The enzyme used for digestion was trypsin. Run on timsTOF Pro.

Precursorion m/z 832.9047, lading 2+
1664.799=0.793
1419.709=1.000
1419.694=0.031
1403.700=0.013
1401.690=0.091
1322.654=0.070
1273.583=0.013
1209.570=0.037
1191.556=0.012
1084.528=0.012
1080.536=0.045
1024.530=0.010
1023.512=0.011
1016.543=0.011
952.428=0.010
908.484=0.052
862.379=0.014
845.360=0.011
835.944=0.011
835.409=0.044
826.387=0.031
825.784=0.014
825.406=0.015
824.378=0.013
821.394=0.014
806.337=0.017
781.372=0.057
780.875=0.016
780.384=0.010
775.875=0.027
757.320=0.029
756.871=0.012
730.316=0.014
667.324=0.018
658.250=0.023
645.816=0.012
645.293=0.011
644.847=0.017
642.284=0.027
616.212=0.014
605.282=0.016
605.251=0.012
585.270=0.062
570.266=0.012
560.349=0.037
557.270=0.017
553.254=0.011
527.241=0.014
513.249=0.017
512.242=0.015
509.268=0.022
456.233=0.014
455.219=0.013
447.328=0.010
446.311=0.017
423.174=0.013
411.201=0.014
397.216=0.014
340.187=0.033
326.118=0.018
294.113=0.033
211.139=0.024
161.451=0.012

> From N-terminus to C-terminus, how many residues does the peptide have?
15 residues in total.

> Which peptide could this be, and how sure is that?
NMPLEGDSNFDGLKK 0.99

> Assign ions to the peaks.
560.349 [y5] | 908.484 [y8] | 1023.512 [y9] | 1080.536 [y10] | 1209.570 [y11] | 605.282 [y11 2+] | 1322.654 [y12] | 1419.709 [y13] | 775.875 [y14 2+] | 456.233 [b4] | 585.270 [b5] | 642.284 [b6] | 757.320 [b7] | 1191.556 [y11-H2O] | 1401.690 [y13-H2O] | 326.118 [b3-NH3] | 824.378 [p-NH3 2+] | 1664.799 [p] | 340.187 [int(PLE)]

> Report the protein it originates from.
3-phosphoglycerate dehydrogenase (BKM63_13255, A0A1J7CIT7), residues 122 to 136 (other genes whose proteins hold it: 1).

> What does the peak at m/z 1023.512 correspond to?
The annotation at m/z 1023.512 is y9, which stands for the last 9 residues (DSNFDGLKK), charge 1+.